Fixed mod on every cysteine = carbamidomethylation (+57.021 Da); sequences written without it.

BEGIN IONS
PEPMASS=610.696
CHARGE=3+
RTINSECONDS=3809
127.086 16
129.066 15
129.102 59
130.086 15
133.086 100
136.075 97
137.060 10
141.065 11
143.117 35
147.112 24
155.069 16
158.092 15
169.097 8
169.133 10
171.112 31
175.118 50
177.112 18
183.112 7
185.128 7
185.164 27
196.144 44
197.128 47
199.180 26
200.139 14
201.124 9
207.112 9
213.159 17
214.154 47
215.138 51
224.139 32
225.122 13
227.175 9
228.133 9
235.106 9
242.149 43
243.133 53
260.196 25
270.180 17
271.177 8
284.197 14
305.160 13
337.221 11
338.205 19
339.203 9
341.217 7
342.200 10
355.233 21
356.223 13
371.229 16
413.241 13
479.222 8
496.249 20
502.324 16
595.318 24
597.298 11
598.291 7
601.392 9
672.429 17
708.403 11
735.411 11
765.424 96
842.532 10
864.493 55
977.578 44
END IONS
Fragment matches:
y1-H2O: 129.102
y1-NH3: 130.086
immonium Y: 136.075
y1: 147.112
b3-H2O++: 169.133
a2: 199.180
b2: 227.175
y2: 260.196
b6++: 356.223
y3-H2O: 371.229
b7++: 413.241
y4: 502.324
y5: 601.392
y6: 672.429
y8: 842.532
Ranking: {"LLKNIENYGLAVLEIK": "99%"}
Mods: none | Elemental formula: C85H144N20O24 | Theoretical neutral mass: 1829.0662 Da | Bonds covered: 9 of 15 | Observed mass: 1829.066 Da

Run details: Proteolysis was carried out with trypsin. Fragmentation type: HCD.